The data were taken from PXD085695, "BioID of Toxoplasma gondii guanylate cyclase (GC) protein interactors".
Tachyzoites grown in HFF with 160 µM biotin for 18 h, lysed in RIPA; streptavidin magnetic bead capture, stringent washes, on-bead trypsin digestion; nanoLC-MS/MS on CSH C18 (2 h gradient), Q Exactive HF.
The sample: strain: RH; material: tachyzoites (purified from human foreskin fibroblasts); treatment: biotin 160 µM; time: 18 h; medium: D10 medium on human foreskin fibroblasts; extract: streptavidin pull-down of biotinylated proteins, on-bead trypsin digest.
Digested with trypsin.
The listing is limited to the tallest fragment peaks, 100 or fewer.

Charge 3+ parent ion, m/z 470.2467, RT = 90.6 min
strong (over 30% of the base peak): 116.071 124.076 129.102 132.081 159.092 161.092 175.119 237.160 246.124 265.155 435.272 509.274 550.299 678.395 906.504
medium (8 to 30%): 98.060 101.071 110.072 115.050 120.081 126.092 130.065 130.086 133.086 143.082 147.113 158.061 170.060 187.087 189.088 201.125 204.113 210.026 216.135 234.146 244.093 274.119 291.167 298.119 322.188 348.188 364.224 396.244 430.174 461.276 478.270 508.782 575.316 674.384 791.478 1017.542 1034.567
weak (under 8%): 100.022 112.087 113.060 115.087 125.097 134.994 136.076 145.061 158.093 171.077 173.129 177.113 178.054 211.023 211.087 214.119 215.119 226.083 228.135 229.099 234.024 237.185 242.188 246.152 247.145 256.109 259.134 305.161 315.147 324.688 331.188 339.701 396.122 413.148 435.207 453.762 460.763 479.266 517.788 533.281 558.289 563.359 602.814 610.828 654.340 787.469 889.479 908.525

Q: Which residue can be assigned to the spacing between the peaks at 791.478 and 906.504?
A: gap=115.026; residue=aspartate (D); residue mass=115.027

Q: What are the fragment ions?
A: 175.119 (y1 +R) | 322.188 (y2 +F) | 435.272 (y3 +L) | 550.299 (y4 +D) | 678.395 (y5 +K) | 339.701 (y5²⁺) | 791.478 (y6 +L) | 396.244 (y6²⁺) | 906.504 (y7 +D) | 453.762 (y7²⁺) | 1034.567 (y8 +Q) | 517.788 (y8²⁺) | 610.828 (y9²⁺ +W) | 654.340 (y10²⁺ +S) | 189.088 (b2 +TS) | 158.093 (y1-NH3) | 305.161 (y2-NH3) | 331.188 (y5-NH3²⁺) | 889.479 (y7-NH3) | 1017.542 (y8-NH3) | 508.782 (y8-H2O²⁺) | 509.274 (y8-NH3²⁺) | 171.077 (b2-H2O) | 161.092 (a2) | 430.174 (int(WQD)) | 101.071 (imm Q) | 112.087 (imm R-NH3) | 120.081 (imm F) | 159.092 (imm W)

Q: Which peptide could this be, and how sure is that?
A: TSWQDLKDLFR
Reliability: 99%

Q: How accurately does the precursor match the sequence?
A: The computed m/z is 470.2455; the error is therefore +2.6 ppm.

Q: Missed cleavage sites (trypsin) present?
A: 1 skipped, after K7.

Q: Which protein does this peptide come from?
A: Gbp1p protein, putative (BN1205_072100, B9PLQ7), residues 226 to 236.

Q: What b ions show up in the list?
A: b2.